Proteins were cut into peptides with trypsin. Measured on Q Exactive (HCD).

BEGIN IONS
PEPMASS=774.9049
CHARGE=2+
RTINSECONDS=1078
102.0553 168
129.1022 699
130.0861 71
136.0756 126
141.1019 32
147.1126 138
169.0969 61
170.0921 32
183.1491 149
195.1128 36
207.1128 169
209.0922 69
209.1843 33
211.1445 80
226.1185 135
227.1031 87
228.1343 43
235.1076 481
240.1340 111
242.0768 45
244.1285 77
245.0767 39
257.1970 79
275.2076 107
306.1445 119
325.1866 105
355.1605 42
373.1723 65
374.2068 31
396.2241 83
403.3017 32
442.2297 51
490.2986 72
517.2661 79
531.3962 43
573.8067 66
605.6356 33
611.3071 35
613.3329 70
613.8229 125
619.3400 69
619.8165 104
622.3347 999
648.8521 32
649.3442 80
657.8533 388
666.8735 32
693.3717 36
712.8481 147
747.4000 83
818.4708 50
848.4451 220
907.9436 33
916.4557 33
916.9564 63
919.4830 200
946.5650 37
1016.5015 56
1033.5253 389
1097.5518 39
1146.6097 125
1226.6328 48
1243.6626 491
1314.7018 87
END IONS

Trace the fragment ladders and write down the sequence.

The precursor, m/z 774.9049 with charge state 2+, has neutral mass 1547.795 Da.

y ions in order from the C-terminus, measured from water plus a proton (19.018):
y1 147.1126: +128.0948 = K
y2 275.2076: +128.0950 = K
y4 490.2986: +215.0910 = possibly N + T, or Q + S (order not shown)
y5 619.3400: +129.0414 = E
y6 747.4000: +128.0600 = Q
y7 848.4451: +101.0451 = T
y8 919.4830: +71.0379 = A
y9 1033.5253: +114.0423 = N
y10 1146.6097: +113.0844 = L/I
y11 1243.6626: +97.0529 = P
y12 1314.7018: +71.0392 = A
The whole peptide (MH+) lies 234.10 above the last y ion, matching possibly A + Y, or F + S, or H + P (order not shown)

b series, reading in from the N-terminus, initial value a proton (1.007):
b2 235.1076: +234.1003 = possibly A + Y, or F + S, or H + P (order not shown)
b3 306.1445: +71.0369 = A

That gives (234.1003 Da)APLNATQE(215.0910 Da)KK; these steps do not settle the rest. Read L as L or I.

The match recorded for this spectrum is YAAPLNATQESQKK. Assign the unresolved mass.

234.1003 = YA (calculated 234.100)
215.0910 = SQ (calculated 215.091)
The peptide's calculated mass is 1547.794 Da.

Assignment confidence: near certain, 99%
Peak assignments: immonium E 102.0553, y1-H2O 129.1022, y1-NH3 130.0861, immonium Y 136.0756, int AP-CO 141.1019, y1 147.1126, int AP 169.0969, int PL-CO 183.1491, a2 207.1128, int PL 211.1445, int LN 228.1343, b2 235.1076, int AAP 240.1340, y2-H2O 257.1970, y2 275.2076, b3 306.1445, int PLN 325.1866, int APLN 396.2241, y4 490.2986, y9^2 517.2661, y10^2 573.8067, y11-H2O^2 613.3329, y11-NH3^2 613.8229, y5 619.3400, y11^2 622.3347, y12-H2O^2 648.8521, y12-NH3^2 649.3442, y12^2 657.8533, y13^2 693.3717, y6 747.4000, y7 848.4451, y8 919.4830, y9-NH3 1016.5015, y9 1033.5253, y10 1146.6097, y11-NH3 1226.6328, y11 1243.6626, y12 1314.7018